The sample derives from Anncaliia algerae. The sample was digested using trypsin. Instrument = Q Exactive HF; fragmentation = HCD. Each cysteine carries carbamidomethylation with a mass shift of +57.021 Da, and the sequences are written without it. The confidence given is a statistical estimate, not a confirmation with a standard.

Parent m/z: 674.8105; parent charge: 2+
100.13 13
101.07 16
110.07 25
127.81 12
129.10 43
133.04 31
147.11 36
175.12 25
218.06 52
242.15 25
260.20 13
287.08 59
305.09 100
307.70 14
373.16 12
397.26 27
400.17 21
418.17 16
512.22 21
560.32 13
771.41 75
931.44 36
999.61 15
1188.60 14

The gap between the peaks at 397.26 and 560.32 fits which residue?
The interval measures 163.06 and matches tyrosine (Y), residue mass 163.06.

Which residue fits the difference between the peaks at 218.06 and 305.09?
Subtraction gives 87.03, which matches the residue mass of serine (S) (87.03).

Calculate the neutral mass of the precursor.
1347.606 Da, calculated as (m/z − 1.00728) × 2.

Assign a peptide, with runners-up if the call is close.
CGSICPNYHLK
Confidence: firm

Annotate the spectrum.
147.11	y1
260.20	y2
397.26	y3
560.32	y4
771.41	y6
931.44	y7
1188.60	y10
218.06	b2
305.09	b3
418.17	b4
129.10	y1-H2O
287.08	b3-H2O
400.17	b4-H2O
133.04	a1
512.22	PNYH internal
110.07	imm(H)

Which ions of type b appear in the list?
b2, b3 and b4.